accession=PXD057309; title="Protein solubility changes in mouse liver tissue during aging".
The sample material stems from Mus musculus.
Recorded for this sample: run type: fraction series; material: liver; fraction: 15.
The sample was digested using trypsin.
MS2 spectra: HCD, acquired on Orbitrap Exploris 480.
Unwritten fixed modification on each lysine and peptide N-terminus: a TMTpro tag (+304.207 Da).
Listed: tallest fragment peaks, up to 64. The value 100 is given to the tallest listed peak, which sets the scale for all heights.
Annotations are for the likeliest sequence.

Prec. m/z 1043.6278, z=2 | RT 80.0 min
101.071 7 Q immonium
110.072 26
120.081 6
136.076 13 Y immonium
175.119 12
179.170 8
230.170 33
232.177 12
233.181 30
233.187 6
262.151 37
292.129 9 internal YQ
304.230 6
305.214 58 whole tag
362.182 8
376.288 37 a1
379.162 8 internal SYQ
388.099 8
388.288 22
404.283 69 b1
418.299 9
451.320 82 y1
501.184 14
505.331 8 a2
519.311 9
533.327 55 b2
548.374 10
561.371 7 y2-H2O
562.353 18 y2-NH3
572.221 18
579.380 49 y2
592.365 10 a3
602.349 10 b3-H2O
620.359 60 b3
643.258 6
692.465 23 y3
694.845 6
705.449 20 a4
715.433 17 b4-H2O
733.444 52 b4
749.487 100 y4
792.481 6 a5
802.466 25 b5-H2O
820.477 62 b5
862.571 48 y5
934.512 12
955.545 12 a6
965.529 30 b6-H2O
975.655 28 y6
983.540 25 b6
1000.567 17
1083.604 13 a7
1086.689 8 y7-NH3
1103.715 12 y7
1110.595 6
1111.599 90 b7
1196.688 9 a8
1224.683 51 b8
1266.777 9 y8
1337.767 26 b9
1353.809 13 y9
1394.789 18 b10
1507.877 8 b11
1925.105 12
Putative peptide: VESLSYQLLGLQK [high]
Modifications: only the fixed ones | Formula: C83[13C]14H162N18[15N]4O27 | Calculated monoisotopic mass: 2085.2331 Da | Precursor mass error: +3.8 ppm | Protein: Lamin-B2 (Lmnb2, P21619) | Position in protein: 292-304 | Organism: Mus musculus | Precursor neutral mass: 2085.241 Da | Order not fixed by the main ion series: none